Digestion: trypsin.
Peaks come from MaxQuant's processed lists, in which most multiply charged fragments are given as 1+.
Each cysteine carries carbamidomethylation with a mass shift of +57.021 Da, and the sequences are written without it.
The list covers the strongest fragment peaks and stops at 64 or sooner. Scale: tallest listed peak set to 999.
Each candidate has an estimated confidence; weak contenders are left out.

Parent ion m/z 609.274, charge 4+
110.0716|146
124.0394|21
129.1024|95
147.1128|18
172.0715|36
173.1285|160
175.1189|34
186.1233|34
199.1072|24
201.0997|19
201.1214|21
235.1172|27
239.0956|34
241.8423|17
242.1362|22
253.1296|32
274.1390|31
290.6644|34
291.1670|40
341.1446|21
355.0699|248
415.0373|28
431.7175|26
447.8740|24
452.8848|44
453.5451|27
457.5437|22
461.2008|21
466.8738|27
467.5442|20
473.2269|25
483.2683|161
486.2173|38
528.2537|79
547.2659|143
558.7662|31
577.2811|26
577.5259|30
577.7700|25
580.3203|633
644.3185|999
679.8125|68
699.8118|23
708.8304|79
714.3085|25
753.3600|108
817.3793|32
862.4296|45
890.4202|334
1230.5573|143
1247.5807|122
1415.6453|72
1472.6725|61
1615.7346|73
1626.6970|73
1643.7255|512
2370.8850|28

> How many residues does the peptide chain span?
The peptide has 23 residues.

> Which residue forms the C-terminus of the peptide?
Residue: arginine (R).

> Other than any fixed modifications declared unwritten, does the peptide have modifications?
Yes. To report: oxidation on M18 and oxidation on M21.

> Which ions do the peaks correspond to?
[(175.1189, "y1 +R"), (547.2659, "y4 +PM(ox)Q"), (274.1390, "y4^2+"), (644.3185, "y5 +P"), (528.2537, "b5"), (753.3600, "b7 +PQ"), (890.4202, "b8 +H"), (558.7662, "b10^2+ +PE"), (1230.5573, "b11 +N"), (679.8125, "b12^2+ +Q"), (453.5451, "b12^3+"), (1415.6453, "b13 +G"), (1472.6725, "b14 +G"), (1643.7255, "b17 +GGG"), (483.2683, "y4-CH4SO"), (242.1362, "y4-CH4SO^2+"), (580.3203, "y5-CH4SO"), (699.8118, "b13-NH3^2+"), (1626.6970, "b17-NH3"), (862.4296, "a8"), (1615.7346, "a17"), (172.0715, "int GGG"), (235.1172, "int HP"), (341.1446, "int PEN"), (110.0716, "immonium H")]

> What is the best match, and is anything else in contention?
{"GRENAPQHPENQGGGGGM(ox)PPM(ox)QR": "99%"}